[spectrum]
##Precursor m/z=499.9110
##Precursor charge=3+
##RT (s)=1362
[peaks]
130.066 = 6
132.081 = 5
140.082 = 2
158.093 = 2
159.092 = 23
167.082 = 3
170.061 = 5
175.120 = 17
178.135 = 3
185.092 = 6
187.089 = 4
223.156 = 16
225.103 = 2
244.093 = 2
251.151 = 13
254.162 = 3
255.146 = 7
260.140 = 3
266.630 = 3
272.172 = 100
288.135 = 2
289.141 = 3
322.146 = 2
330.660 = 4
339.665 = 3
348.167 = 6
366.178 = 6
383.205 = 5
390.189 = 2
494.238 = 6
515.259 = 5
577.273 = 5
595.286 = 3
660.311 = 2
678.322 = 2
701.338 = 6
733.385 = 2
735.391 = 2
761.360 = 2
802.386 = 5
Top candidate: HIDQTTTWQDPR (prob. 99%)
Formula: C64H96N20O22
Theoretical neutral mass: 1496.7008 Da
Mass error: +6.9 ppm
Explained intensity: 81%
From protein: Transcriptional coactivator YAP1 (YAP1, P46937)
Position in protein: 192-203
Neutral mass: 1496.711 Da
Specificity: one end was not made by the enzyme
Fragment ions: 175.120 (y1); 272.172 (y2); 515.259 (y4); 701.338 (y5); 802.386 (y6); 251.151 (b2); 366.178 (b3); 494.238 (b4); 595.286 (b5); 158.093 (y1-NH3); 254.162 (y2-H2O); 255.146 (y2-NH3); 348.167 (b3-H2O); 577.273 (b5-H2O); 289.141 (b5-H2O++); 678.322 (b6-H2O); 339.665 (b6-H2O++); 390.189 (b7-H2O++); 223.156 (a2); 244.093 (internal DQ); 260.140 (internal TW-CO); 288.135 (internal TW); 159.092 (immonium W)

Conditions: The sample under study is from Homo sapiens. Proteolytic enzyme: trypsin. The mass spectrometer used was LTQ Orbitrap Elite, with HCD as the fragmentation method.